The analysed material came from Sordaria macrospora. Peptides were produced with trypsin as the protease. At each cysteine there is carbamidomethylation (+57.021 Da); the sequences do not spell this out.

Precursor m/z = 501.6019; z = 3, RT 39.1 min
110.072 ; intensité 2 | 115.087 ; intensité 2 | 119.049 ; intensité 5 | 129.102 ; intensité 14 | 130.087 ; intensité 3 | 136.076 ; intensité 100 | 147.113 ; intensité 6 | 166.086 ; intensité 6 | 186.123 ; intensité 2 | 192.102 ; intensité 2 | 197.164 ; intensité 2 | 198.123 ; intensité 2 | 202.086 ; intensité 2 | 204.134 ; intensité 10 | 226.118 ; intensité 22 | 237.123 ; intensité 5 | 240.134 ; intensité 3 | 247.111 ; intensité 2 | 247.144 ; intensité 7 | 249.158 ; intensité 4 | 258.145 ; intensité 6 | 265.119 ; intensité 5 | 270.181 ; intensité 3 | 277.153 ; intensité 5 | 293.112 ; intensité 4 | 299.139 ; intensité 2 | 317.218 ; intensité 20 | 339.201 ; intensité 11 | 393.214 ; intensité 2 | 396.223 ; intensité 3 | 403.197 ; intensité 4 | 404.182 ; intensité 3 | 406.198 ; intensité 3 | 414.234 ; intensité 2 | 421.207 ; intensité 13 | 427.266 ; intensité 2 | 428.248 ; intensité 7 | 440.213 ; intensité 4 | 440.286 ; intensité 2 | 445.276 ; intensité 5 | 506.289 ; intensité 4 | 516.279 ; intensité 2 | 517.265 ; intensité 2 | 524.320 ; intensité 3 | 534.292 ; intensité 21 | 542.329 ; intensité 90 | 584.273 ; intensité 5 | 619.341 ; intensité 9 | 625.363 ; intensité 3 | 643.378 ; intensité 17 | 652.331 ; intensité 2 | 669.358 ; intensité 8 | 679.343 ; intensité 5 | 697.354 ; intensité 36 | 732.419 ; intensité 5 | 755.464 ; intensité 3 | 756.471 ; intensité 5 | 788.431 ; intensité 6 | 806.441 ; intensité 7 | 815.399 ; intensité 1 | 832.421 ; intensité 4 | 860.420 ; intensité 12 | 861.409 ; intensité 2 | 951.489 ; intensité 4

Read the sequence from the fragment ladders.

With m/z 501.6019 and charge 3+, the precursor has a neutral mass of 1501.784 Da.

y series, read from the C-terminus, starting from water plus a proton (19.018):
y1 147.113: +128.095 = K
y2 204.134: +57.021 = G
y3 317.218: +113.084 = L/I
y4 445.276: +128.058 = Q
y5 542.329: +97.053 = P
y6 643.378: +101.049 = T
y7 806.441: +163.063 = Y
Subtracting the last y ion from MH+: 696.35 = unidentified residues

Here is the b series, read from the N-terminus and starting from a proton (1.007):
b2 258.145: +257.138 = possibly E + K, or R + T (order not shown)
b3 421.207: +163.062 = Y
b4 534.292: +113.085 = L/I
b5 697.354: +163.062 = Y
b6 860.420: +163.066 = Y

These singly charged ions give only part of the sequence: (257.138 Da)YLYYTPQLGK. Mass does not tell L from I, so L stands for either.

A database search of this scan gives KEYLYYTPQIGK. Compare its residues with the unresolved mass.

Gap 257.138 -> KE (257.138)
Whole peptide: calculated 1501.782 Da, measured 1501.784.

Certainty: 99%
Fragment assignments: y1 147.113 | y2 204.134 | y3 317.218 | y4 445.276 | y5 542.329 | y6 643.378 | y7 806.441 | b2 258.145 | b3 421.207 | b4 534.292 | b5 697.354 | b6 860.420 | y1-H2O 129.102 | y1-NH3 130.087 | y2-H2O 186.123 | y4-H2O 427.266 | y4-NH3 428.248 | y6-H2O 625.363 | y7-H2O 788.431 | y8-H2O 951.489 | b2-H2O 240.134 | b3-H2O 403.197 | b3-NH3 404.182 | b4-H2O 516.279 | b4-NH3 517.265 | b5-H2O 679.343 | a3 393.214 | a5 669.358 | a6 832.421 | internal-PQ-CO 198.123 | internal-PQ 226.118 | internal-YT-CO 237.123 | internal-YL-CO 249.158 | internal-YT 265.119 | internal-YL 277.153 | internal-EY 293.112 | internal-PQI 339.201 | internal-PQIG 396.223 | internal-EYL 406.198 | imm. Y 136.076